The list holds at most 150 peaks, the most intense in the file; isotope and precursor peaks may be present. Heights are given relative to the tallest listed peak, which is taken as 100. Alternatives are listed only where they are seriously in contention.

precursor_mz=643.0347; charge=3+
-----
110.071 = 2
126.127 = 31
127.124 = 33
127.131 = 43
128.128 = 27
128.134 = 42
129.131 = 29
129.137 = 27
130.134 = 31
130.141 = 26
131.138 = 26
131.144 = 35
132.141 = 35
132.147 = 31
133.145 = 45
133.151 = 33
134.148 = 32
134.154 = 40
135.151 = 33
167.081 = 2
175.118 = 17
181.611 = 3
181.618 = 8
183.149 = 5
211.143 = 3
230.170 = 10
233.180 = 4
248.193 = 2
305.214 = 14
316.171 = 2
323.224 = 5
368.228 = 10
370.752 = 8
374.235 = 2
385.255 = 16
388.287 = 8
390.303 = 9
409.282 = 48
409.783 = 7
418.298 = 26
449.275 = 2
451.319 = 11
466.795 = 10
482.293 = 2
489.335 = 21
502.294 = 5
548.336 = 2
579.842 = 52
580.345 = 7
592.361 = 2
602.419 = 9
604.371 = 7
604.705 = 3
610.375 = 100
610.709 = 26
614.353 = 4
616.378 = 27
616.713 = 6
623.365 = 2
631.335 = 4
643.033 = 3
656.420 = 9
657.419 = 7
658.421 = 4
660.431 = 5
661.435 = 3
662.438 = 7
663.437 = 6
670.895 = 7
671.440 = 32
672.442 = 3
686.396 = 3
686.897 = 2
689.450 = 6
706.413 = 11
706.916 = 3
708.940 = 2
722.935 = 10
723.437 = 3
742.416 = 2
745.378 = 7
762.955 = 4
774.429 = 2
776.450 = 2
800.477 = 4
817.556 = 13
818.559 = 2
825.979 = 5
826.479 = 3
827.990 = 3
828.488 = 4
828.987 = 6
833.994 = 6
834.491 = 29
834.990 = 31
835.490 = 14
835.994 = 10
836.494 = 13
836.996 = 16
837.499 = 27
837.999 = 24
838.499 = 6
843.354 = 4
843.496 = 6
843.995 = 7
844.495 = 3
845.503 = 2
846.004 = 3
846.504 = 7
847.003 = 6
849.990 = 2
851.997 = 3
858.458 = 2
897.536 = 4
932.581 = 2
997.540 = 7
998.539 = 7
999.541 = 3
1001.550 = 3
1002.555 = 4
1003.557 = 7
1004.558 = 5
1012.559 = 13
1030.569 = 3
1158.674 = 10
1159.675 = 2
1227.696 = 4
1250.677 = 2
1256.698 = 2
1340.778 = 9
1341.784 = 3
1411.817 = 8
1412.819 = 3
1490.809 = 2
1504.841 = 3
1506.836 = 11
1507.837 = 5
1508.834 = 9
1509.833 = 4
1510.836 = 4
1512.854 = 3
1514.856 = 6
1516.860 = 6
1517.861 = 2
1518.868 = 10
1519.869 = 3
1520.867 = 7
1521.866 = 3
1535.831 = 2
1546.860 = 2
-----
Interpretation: [TMTpro]-LALS[Phospho]PEDK[TMTpro]PIR
Chance of being right: 99%
Modified residues: a TMTpro tag on the N-terminus, phosphorylation on S4 and a TMTpro tag on K8; Calculated monoisotopic mass: 1926.0837 Da; Precursor error: -0.7 ppm; Matched intensity: 67%; From protein: Trinucleotide repeat-containing gene 18 protein (TNRC18, O15417); Organism: Homo sapiens; Neutral mass: 1926.082 Da; Order not shown by the fragments: P5-E6, P9-I10
Matched peaks: 126.127 reporter ion, 127.124 reporter ion, 127.131 reporter ion, 128.128 reporter ion, 128.134 reporter ion, 129.131 reporter ion, 129.137 reporter ion, 130.134 reporter ion, 130.141 reporter ion, 131.138 reporter ion, 131.144 reporter ion, 132.141 reporter ion, 132.147 reporter ion, 133.145 reporter ion, 133.151 reporter ion, 134.148 reporter ion, 134.154 reporter ion, 135.151 reporter ion, 175.118 y1, 183.149 internal PI-CO, 211.143 internal PI, 305.214 cleaved tag, 368.228 y3-NH3, 385.255 y3, 390.303 a1, 409.282 y4++, 409.783 y4++ M+1, 418.298 b1, 466.795 y5++, 489.335 b2, 548.336 internal DK[TMTpro], 579.842 y7++, 580.345 y7++ M+1, 602.419 b3, 610.375 p-H3PO4+++, 610.709 p-H3PO4+++ M+1, 614.353 y8-H3PO4++, 643.033 p+++, 670.895 y9-H3PO4++, 671.440 b4-H3PO4, 672.442 b4-H3PO4 M+1, 706.413 y10-H3PO4++, 706.916 y10-H3PO4++ M+1, 722.935 b8-H3PO4++, 723.437 b8-H3PO4++ M+1, 774.429 internal PEDK[TMTpro], 817.556 y4, 818.559 y4 M+1, 897.536 b6-H3PO4, 932.581 y5, 1012.559 b7-H3PO4, 1158.674 y7, 1159.675 y7 M+1, 1227.696 y8-H3PO4, 1340.778 y9-H3PO4, 1341.784 y9-H3PO4 M+1, 1411.817 y10-H3PO4, 1412.819 y10-H3PO4 M+1

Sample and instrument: Sample from Homo sapiens. Experimental condition: strain: RPE1; material: cells; tmt mix: wild type and Cdh1 mutant, barasertib and untreated. The peptides result from digestion with trypsin. Mass spectrometer: Orbitrap Eclipse. Fragmentation method: HCD.